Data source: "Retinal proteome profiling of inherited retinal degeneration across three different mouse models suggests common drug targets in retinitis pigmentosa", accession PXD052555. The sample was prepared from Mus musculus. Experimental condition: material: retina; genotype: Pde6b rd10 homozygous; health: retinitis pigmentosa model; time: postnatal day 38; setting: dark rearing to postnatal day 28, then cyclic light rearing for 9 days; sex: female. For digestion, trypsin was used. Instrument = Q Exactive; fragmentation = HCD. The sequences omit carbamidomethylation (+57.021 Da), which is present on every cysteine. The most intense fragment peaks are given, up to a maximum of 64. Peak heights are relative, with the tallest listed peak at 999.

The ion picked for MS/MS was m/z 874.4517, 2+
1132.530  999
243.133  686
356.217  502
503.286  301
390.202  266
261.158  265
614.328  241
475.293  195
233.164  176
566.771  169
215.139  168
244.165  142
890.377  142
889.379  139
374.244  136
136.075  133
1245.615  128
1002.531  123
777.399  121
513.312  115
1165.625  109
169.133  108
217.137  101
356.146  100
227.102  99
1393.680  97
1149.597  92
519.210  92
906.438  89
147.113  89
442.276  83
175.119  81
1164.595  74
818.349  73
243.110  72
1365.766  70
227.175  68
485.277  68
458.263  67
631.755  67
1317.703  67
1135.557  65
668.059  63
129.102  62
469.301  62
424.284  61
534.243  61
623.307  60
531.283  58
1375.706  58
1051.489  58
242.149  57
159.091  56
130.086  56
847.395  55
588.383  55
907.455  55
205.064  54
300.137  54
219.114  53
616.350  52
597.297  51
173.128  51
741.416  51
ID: LELFLPEEYPMAAPK [confident, 99%]
PTMs: none
Molecular formula: C83H126N16O23S
Mass error: -0.8 ppm
Bond coverage: 9 of 14
From protein: Ubiquitin-conjugating enzyme E2 N (Ube2n, P61089)
Protein's organism: Mus musculus
Observed mass: 1746.889 Da
Residues whose order the peaks leave open: L1-E2, P6-E7, P10-A13
Peak identities: y1-18 (129.102); y1-17 (130.086); imm Y (136.075); y1 (147.113); a2 (215.139); internal PE (227.102); internal LF-28 (233.164); b2 (243.133); y2 (244.165); internal LF (261.158); internal PMA (300.137); internal PEE (356.146); b3 (356.217); internal LFL (374.244); internal ELF (390.202); a4 (475.293); b4-18 (485.277); b4 (503.286); internal PEEY (519.210); y10^2+ (566.771); y6 (614.328); y11^2+ (623.307); y7 (777.399); y8 (906.438); y10 (1132.530); y11 (1245.615)